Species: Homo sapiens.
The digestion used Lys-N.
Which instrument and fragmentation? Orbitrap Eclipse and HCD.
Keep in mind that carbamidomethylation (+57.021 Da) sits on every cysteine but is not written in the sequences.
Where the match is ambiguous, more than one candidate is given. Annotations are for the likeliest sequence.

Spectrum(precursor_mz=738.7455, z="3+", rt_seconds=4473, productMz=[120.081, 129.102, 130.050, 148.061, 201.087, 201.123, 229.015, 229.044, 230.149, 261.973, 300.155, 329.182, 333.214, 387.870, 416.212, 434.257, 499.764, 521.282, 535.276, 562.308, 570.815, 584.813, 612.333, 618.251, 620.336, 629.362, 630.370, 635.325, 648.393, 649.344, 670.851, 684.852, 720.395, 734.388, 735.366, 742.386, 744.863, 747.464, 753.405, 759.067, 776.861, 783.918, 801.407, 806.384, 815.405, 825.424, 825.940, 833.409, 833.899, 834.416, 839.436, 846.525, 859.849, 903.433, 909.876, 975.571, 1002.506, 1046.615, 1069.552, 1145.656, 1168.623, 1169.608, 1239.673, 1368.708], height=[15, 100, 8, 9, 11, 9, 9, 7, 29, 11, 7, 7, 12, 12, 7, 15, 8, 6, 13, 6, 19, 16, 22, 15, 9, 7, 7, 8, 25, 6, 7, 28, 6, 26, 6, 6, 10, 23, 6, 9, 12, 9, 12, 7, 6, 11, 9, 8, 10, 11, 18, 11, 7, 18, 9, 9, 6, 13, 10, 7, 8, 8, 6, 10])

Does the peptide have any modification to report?
Modifications to report: none.

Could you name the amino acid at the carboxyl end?
V (valine).

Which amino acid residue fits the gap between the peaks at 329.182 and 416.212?
Gap 87.030: serine (S), residue mass 87.032.

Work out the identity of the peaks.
{"y3 +KSV": 333.214, "y4 +T": 434.257, "y6 +TI": 648.393, "y7 +V": 747.464, "y8 +V": 846.525, "y9 +E": 975.571, "y10 +A": 1046.615, "y11 +V": 1145.656, "b3 +KAE": 329.182, "b4 +S": 416.212, "b6 +PV": 612.333, "b9(2+) +KEE": 499.764, "b10 +A": 1069.552, "b10(2+)": 535.276, "b11 +V": 1168.623, "b11(2+)": 584.813, "b12 +A": 1239.673, "b12(2+)": 620.336, "b13 +E": 1368.708, "b13(2+)": 684.852, "b14(2+) +V": 734.388, "b15(2+) +V": 783.918, "y6-H2O": 630.370, "b16-NH3(2+)": 825.940, "int EAV": 300.155}

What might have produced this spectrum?
KAESPVKEEAVAEVVTITKSV (confident)

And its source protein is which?
Neurofilament medium polypeptide (NEFM, P07197), residues 733 to 753.